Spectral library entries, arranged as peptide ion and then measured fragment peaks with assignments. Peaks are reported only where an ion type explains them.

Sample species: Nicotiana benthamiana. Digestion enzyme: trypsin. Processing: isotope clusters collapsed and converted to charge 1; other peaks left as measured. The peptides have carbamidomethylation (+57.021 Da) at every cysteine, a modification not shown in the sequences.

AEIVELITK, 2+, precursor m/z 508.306
- {102.055, 206} <Imm-E>
- {129.102, 93} <y1-H2O>
- {130.086, 40} <y1-NH3>
- {147.113, 103} <y1>
- {173.092, 948} <a2>
- {185.165, 262} <int(IV-CO)>
- {187.144, 19} <int(IT-CO)>
- {197.129, 45} <int(IT-H2O)>
- {201.087, 999} <b2>
- {201.123, 23} <int(VE-CO)>
- {213.160, 136} <int(IV)>
- {215.139, 79} <int(IT)>
- {229.118, 76} <int(VE)>
- {230.150, 48} <y2-H2O>
- {243.134, 56} <int(EI)>
- {248.160, 298} <y2>
- {286.176, 22} <a3>
- {314.171, 164} <b3>
- {324.189, 18} <int(EIV-H2O)>
- {342.202, 264} <int(EIV)>
- {356.218, 36} <int(ELI)>
- {361.244, 152} <y3>
- {455.286, 200} <int(IVEL)>
- {474.329, 177} <y4>
- {499.298, 225} <prec-H2O++>
- {585.360, 64} <y5-H2O>
- {603.371, 505} <y5>
- {702.440, 815} <y6>
- {815.524, 732} <y7>
- {926.555, 65} <y8-H2O>
- {944.567, 23} <y8>
Estimated confidence: near certain

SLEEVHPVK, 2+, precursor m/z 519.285
- {102.055, 53} <Imm-E>
- {110.072, 157} <Imm-H>
- {129.102, 226} <y1-H2O>
- {130.086, 112} <y1-NH3>
- {147.113, 226} <y1>
- {169.134, 39} <int(PV-CO)>
- {173.129, 999} <a2>
- {197.129, 40} <int(PV)>
- {201.123, 256} <b2>
- {330.166, 39} <b3>
- {343.234, 256} <y3>
- {459.208, 33} <b4>
- {462.283, 56} <y4-H2O>
- {480.293, 77} <y4>
- {579.361, 76} <y5>
- {695.336, 33} <b6>
- {708.404, 164} <y6>
- {819.436, 151} <y7-H2O>
- {837.447, 550} <y7>
- {1037.568, 74} <prec>
Estimated confidence: near certain

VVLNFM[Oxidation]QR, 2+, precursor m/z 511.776
- {101.071, 31} <Imm-Q>
- {112.087, 15} <Imm-R-NH3>
- {120.081, 115} <Imm-F>
- {158.092, 29} <y1-NH3>
- {171.149, 999} <a2>
- {175.119, 152} <y1>
- {185.165, 66} <int(VL-CO)>
- {199.144, 474} <b2>
- {200.139, 21} <int(LN-CO)>
- {213.160, 36} <int(VL)>
- {228.134, 73} <int(LN)>
- {286.151, 29} <y2-NH3>
- {303.177, 45} <y2>
- {312.228, 20} <b3>
- {386.215, 21} <y3-CH4SO>
- {450.213, 77} <y3>
- {533.283, 82} <y4-CH4SO>
- {597.282, 199} <y4>
- {647.326, 212} <y5-CH4SO>
- {694.298, 53} <y5-NH3>
- {711.324, 380} <y5>
- {760.410, 665} <y6-CH4SO>
- {807.381, 42} <y6-NH3>
- {824.408, 665} <y6>
- {859.479, 53} <y7-CH4SO>
- {923.477, 51} <y7>
Estimated confidence: near certain

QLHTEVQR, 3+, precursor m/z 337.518
- {101.071, 140} <a1>
- {102.055, 110} <Imm-E>
- {110.072, 685} <Imm-H>
- {112.087, 69} <Imm-R-NH3>
- {158.092, 70} <y1-NH3>
- {175.119, 546} <y1>
- {203.103, 51} <int(TE-CO)>
- {224.139, 79} <b2-H2O>
- {231.097, 39} <int(TE)>
- {251.150, 86} <int(LH)>
- {285.167, 72} <y2-H2O>
- {286.151, 520} <y2-NH3>
- {303.177, 999} <y2>
- {361.198, 139} <b3-H2O>
- {362.182, 312} <b3-NH3>
- {385.201, 41} <y6++>
- {402.246, 536} <y3>
- {463.230, 190} <b4-NH3>
- {513.278, 104} <y4-H2O>
- {531.289, 286} <y4>
- {592.272, 205} <b5-NH3>
- {632.336, 477} <y5>
- {751.384, 86} <y6-H2O>
Estimated confidence: near certain